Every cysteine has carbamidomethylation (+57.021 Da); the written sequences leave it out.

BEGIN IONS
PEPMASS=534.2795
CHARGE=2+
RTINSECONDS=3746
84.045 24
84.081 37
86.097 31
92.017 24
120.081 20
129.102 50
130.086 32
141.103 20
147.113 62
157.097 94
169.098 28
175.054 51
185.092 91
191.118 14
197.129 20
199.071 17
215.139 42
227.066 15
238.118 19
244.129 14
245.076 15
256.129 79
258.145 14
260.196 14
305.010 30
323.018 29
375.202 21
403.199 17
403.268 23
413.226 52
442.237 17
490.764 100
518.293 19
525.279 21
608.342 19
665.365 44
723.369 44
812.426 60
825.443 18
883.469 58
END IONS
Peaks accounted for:
- 147.113: y1 +K
- 403.268: y3 +KQ
- 518.293: y4 +D
- 665.365: y5 +F
- 812.426: y6 +F
- 883.469: y7 +A
- 442.237: y7^2+
- 490.764: y8^2+ +P
- 185.092: b2 +SP
- 256.129: b3 +A
- 403.199: b4 +F
- 129.102: y1-H2O
- 130.086: y1-NH3
- 258.145: y2-NH3
- 238.118: b3-H2O
- 157.097: a2
- 375.202: a4
- 525.279: parent-H2O^2+
- 141.103: PA-CO internal
- 169.098: PA internal
- 244.129: DK internal
- 84.045: Q-NH3 immonium
- 84.081: K-NH3 immonium
- 120.081: F immonium
Putative IDs:
  SPAFFDKQK, 99%
Modified residues: none | Calculated monoisotopic mass: 1066.5447 Da | Explained intensity: 69% | Cleavages seen: 7 of 8 | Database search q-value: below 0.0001 | From protein: Glutamate--tRNA ligase (gltX, P67021) | Residues: 312-320 | Protein's organism: Staphylococcus aureus | Residues whose order the peaks leave open: K7-Q8

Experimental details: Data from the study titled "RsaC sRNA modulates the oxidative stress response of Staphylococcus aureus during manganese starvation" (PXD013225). The biological source of the sample is Staphylococcus aureus. Sample details: material: cytoplasmic proteins; method: label-free nanoLC-MS/MS. The proteins had been digested by trypsin.